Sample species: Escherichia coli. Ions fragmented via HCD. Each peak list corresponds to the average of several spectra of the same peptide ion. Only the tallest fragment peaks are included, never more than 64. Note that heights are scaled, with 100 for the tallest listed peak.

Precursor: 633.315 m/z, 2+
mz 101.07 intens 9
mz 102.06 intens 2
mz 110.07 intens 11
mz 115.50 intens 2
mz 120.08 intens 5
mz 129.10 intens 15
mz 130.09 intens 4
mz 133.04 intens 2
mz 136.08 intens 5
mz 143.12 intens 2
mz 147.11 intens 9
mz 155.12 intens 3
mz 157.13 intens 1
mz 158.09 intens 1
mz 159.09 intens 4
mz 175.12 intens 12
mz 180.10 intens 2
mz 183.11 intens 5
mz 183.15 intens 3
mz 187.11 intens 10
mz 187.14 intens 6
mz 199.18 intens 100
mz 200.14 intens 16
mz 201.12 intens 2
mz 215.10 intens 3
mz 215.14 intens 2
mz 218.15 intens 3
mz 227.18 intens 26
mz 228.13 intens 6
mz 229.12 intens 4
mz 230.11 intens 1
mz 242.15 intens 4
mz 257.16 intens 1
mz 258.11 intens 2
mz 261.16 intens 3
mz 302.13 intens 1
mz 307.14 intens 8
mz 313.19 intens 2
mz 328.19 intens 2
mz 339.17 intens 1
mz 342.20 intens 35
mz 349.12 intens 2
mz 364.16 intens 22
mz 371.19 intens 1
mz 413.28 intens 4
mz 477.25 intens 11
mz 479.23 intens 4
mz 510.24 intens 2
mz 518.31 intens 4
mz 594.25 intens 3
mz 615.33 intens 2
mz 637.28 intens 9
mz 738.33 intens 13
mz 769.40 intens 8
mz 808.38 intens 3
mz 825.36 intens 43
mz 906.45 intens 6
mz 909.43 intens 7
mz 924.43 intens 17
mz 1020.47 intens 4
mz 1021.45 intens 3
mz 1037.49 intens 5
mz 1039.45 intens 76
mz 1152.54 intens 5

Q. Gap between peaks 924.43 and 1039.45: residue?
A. The peaks are 115.02 apart, matching aspartate (D) with residue mass 115.03.

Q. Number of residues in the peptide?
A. The peptide is 11 residues long.

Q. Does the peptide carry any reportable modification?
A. Yes, as follows: carbamidomethylation on C7 and carbamidomethylation on C10.

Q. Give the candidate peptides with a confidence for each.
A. LIDVSTC(cam)IGC(cam)K
Chance of being right: 0.99

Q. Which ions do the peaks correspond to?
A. 129.10 y1-H2O; 130.09 y1-NH3; 133.04 imm C(cam); 147.11 y1; 187.11 internal-VS; 199.18 a2; 201.12 internal-ID-CO; 215.10 internal-DV; 227.18 b2; 229.12 internal-ID; 302.13 internal-DVS; 307.14 y2; 328.19 internal-IDV; 342.20 b3; 349.12 internal-STC(cam); 364.16 y3; 477.25 y4; 637.28 y5; 738.33 y6; 825.36 y7; 924.43 y8; 1039.45 y9; 1152.54 y10

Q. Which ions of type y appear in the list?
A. y1, y2, y3, y4, y5, y6, y7, y8, y9 and y10.

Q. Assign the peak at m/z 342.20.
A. For m/z 342.20, the assignment is b3: the first 3 residues (LID), charge 1+.

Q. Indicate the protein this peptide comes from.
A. Formate dehydrogenase, nitrate-inducible, iron-sulfur subunit (fdnH, P0AAJ3), residues 33 to 43.

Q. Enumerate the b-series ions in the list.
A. b2 and b3.